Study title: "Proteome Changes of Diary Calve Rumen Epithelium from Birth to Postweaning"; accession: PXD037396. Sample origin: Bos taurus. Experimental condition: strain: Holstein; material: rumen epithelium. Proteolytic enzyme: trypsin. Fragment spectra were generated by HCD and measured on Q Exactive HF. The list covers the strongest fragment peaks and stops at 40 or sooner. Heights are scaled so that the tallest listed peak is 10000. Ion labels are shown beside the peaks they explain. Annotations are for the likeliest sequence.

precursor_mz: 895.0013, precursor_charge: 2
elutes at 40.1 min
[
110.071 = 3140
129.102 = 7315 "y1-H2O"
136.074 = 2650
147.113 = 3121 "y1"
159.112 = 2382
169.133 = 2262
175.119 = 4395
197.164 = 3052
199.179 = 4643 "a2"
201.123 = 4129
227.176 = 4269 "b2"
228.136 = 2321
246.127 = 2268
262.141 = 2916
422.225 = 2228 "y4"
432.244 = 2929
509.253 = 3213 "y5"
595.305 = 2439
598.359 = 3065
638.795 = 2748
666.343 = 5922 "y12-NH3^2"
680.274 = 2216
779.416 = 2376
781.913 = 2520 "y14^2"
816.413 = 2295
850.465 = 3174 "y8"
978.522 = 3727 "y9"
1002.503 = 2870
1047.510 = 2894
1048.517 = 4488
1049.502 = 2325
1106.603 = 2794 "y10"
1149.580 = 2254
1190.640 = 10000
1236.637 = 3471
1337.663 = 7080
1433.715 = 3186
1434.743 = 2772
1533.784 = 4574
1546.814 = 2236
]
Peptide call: IIVDELKQEVISTSSK [very likely, 90%]
Formula: C78H137N19O28; Calculated mass: 1787.9880 Da; Matched intensity: 31%; Measured neutral mass: 1787.988 Da